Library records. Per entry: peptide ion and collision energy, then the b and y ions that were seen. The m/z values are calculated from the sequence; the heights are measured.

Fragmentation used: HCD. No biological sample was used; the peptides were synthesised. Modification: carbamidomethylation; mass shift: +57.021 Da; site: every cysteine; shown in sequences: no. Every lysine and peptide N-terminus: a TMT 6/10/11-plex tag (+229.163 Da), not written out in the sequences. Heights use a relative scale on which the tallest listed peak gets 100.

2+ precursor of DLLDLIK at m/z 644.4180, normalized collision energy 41
345.197 | 68 b1
376.276 | 56 y1
458.281 | 36 b2
489.360 | 22 y2
571.365 | 20 b3
602.444 | 35 y3
686.392 | 100 b4
717.471 | 19 y4
799.476 | 33 b5
830.555 | 10 y5
912.560 | 13 b6
943.639 | 9 y6

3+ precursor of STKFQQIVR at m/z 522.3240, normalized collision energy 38
175.119 | 73 y1
274.187 | 3 y2
317.202 | 7 b1
387.271 | 6 y3
388.258 | 29 b3 2+
418.250 | 2 b2
461.792 | 25 b4 2+
515.330 | 4 y4
525.821 | 50 b5 2+
574.361 | 5 y7 2+
589.850 | 100 b6 2+
624.885 | 10 y8 2+
643.389 | 5 y5
646.392 | 50 b7 2+
695.927 | 33 b8 2+
790.457 | 6 y6
1178.693 | 3 b6

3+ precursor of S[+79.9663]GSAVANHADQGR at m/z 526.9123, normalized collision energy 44
175.119 | 80 y1
232.140 | 12 y2
342.165 | 20 y6 2+
360.199 | 100 y3
397.169 | 11 b1
475.226 | 36 y4
541.222 | 15 b3
546.263 | 68 y5
612.259 | 21 b4
683.322 | 41 y6
711.328 | 22 b5
782.365 | 10 b6
797.365 | 8 y7
868.402 | 9 y8

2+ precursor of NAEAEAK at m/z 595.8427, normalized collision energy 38
344.213 | 100 b1
376.276 | 55 y1
415.250 | 38 b2
447.313 | 83 y2
544.293 | 92 b3
576.355 | 37 y3
615.330 | 47 b4
647.393 | 80 y4
744.373 | 70 b5
776.435 | 31 y5
815.410 | 42 b6
847.472 | 61 y6

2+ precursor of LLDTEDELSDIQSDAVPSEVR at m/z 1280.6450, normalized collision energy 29
175.119 | 17 y1
274.187 | 28 y2
343.254 | 34 b1
403.230 | 3 y3
456.338 | 24 b2
490.262 | 3 y4
571.365 | 86 b3
587.315 | 100 y5
672.413 | 11 b4
686.383 | 11 y6
757.420 | 91 y7
801.456 | 19 b5
872.447 | 9 y8
916.482 | 59 b6
959.479 | 17 y9
1045.525 | 30 b7
1087.538 | 18 y10
1158.609 | 26 b8
1200.622 | 66 y11
1245.641 | 12 b9
1315.649 | 12 y12
1360.668 | 61 b10
1402.681 | 23 y13
1473.752 | 17 b11
1515.765 | 18 y14
1601.811 | 11 b12
1644.807 | 32 y15
1688.843 | 4 b13
1759.834 | 12 y16
1803.870 | 31 b14
1874.907 | 11 b15
1888.877 | 5 y17
1973.975 | 29 b16
1989.925 | 24 y18